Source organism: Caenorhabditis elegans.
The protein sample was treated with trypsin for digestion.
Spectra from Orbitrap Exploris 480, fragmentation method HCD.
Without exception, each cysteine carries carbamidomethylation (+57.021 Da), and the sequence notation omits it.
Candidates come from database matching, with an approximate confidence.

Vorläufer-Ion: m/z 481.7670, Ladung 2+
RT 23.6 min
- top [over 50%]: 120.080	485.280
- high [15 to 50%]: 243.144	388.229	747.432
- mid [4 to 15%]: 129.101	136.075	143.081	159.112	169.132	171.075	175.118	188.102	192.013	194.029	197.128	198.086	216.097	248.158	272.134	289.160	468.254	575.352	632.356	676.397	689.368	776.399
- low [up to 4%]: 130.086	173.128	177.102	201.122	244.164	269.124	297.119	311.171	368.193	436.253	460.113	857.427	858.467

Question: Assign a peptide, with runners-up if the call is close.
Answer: NTATSLSLR [0.99]

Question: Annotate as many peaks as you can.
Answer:
- 175.12: y1 +R
- 575.35: y5
- 676.40: y6 +T
- 747.43: y7 +A
- 216.10: b2 +NT
- 198.09: b2-H2O
- 269.12: b3-H2O
- 188.10: a2

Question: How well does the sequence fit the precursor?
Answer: Theoretical m/z 481.7669; mass error +0.2 ppm.

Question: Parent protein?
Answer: VWFA domain-containing protein (vwa-8, Q19346), residues 607 to 615.

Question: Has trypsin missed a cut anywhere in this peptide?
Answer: No missed sites.